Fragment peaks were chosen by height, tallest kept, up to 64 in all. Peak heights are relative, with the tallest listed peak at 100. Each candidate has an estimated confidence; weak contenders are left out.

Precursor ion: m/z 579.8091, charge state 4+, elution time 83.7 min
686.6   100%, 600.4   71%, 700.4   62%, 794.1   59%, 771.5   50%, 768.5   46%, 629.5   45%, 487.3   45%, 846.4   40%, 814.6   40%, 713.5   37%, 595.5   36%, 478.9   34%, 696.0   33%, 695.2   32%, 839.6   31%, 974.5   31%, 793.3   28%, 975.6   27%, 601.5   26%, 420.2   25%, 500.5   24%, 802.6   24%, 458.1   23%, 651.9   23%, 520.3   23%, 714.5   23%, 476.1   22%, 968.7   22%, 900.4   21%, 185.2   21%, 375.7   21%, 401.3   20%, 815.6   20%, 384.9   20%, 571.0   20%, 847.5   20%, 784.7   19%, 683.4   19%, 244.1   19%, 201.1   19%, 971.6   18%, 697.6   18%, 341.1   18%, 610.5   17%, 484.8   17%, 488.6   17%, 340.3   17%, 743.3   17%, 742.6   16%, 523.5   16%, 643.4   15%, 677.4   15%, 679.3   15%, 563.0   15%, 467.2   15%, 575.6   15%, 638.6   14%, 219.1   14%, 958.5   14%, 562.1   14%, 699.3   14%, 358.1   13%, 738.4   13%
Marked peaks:
487.3 y4
600.4 y5 +L
713.5 y6 +L
814.6 y7 +T
244.1 b2 +DQ
595.5 b10(2+)
651.9 b11(2+) +L
695.2 b12(2+) +S
802.6 b14(2+) +LT
686.6 b18(3+) or b12-H2O(2+)
575.6 prec-H2O(4+)
601.5 y5+i
815.6 y7+i
Assignment: DQQGPHTHQC(cam)LSLTLLNLLK, confident
Precursor error: +0.7 ppm
Matched intensity: 29%
Protein match: Ubiquitin carboxyl-terminal hydrolase 30 (Usp30, Q3UN04)
Position in protein: 106-125
Protein's organism: Mus musculus
Order taken from the database: D1-Q2, Q3-C10, N17-K20

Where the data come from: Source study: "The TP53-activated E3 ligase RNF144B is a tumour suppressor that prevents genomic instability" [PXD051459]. Organism of origin: Mus musculus. The study asks which proteins the TP53 target E3 ubiquitin ligase RNF144B controls during suppression of transformation. Oncogene-expressing (E1A and HRas G12V) mouse embryonic fibroblasts carrying a control shRNA against Renilla luciferase or an shRNA against Rnf144b were compared by label-free steady-state proteomics in three biological replicates each. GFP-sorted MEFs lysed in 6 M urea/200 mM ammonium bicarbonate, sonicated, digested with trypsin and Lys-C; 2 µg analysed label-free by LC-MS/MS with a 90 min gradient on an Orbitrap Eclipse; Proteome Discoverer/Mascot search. Experimental condition: material: oncogene-expressing (E1A, HRas G12V) mouse embryonic fibroblasts; genotype: Rnf144b knockdown (shRNA); medium: DMEM with 10% FBS. The digestion used trypsin. Mass spectrometer Orbitrap Eclipse, fragmentation HCD. The fragment scans are low resolution (about ±0.5 m/z).